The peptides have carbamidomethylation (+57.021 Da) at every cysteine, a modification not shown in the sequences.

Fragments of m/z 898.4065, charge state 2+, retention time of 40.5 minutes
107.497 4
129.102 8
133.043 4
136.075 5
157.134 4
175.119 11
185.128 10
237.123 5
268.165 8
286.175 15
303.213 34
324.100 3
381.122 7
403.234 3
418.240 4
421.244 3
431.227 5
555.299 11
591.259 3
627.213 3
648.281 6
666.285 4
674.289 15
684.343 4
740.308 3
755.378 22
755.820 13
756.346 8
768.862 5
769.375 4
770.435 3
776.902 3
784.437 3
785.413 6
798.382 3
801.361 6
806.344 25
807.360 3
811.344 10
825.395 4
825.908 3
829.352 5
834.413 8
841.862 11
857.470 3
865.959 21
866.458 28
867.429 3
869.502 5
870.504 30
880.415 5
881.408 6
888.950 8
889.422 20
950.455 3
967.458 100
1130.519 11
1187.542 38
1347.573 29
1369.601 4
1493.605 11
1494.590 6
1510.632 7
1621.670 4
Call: LATYCGYPDAEHDKR
Match confidence: very high, 99%
Alternative assignments: none
Calculated mass: 1794.7995 Da
Bond coverage: 13 of 14
Neutral mass: 1794.798 Da
Order not shown by the fragments: P8-D9
Annotated peaks: y8 (967.46); y10 (1187.54); y2 (303.21); y11 (1347.57); y13++ (806.34); y6 (755.38); y11++ (674.29); b3 (286.18); y12++ (755.82); b13 (1493.61); y9 (1130.52); y4 (555.30); y14++ (841.86); y1 (175.12); b2 (185.13); b14++ (811.34); b3-H2O (268.17); y12 (1510.63); internal YCG (381.12); a7 (801.36); b6-H2O (648.28); imm(Y) (136.08); b4-H2O (431.23); b7 (829.35); y3 (418.24); b6 (666.29); imm(C(cam)) (133.04); a2 (157.13); y5 (684.34); b5-H2O (591.26); internal YC (324.10)

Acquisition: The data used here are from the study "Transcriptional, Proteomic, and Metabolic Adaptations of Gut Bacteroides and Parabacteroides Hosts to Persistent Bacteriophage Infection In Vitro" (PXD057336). Proteins were cut into peptides with trypsin. Mass spectrometer Orbitrap Exploris 480, fragmentation HCD.